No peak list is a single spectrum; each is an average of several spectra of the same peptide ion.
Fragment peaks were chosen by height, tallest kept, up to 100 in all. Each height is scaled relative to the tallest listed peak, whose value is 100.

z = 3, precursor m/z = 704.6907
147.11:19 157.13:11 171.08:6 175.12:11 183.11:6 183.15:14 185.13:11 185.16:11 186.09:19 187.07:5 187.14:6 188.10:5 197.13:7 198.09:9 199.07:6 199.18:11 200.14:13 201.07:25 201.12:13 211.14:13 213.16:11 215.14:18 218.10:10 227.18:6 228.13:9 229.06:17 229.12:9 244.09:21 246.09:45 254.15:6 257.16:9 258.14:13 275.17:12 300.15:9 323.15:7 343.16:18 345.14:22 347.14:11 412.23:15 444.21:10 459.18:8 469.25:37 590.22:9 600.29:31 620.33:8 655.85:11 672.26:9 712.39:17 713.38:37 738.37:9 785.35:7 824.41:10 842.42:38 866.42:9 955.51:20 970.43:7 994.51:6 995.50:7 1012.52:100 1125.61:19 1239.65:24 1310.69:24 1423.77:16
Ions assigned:
147.11 → y1
157.13 → internal LA-CO
185.13 → internal LA
185.16 → internal VL-CO
186.09 → internal AN
200.14 → internal NI-CO
201.12 → internal EV-CO
213.16 → internal VL
218.10 → a2
228.13 → internal NI
229.06 → b2-NH3
229.12 → internal EV
244.09 → internal NE
246.09 → b2
257.16 → y2-H2O
258.14 → y2-NH3
275.17 → y2
300.15 → internal GLE
323.15 → internal GHQ
343.16 → internal NEV
345.14 → internal TNE
347.14 → b3
412.23 → y3
444.21 → internal TNEV
459.18 → internal NTNE
469.25 → y4
590.22 → b5
600.29 → y5
620.33 → y11^2+
655.85 → y12^2+
672.26 → b6-NH3
712.39 → y13^2+
713.38 → y6
785.35 → b7-NH3
824.41 → y7-H2O
842.42 → y7
955.51 → y8
970.43 → b9-NH3
994.51 → y9-H2O
995.50 → y9-NH3
1012.52 → y9
1125.61 → y10
1239.65 → y11
1310.69 → y12
1423.77 → y13
Assignment: MNTNEVLANIGLELMGHQK
How sure: almost certain
Other contenders: nothing close
Monoisotopic mass: 2111.0503 Da
Share of listed intensity explained: 82%
Stretches of unproven order: M1-N2, N4-E5

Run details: Sample source (organism): Escherichia coli. These are HCD spectra.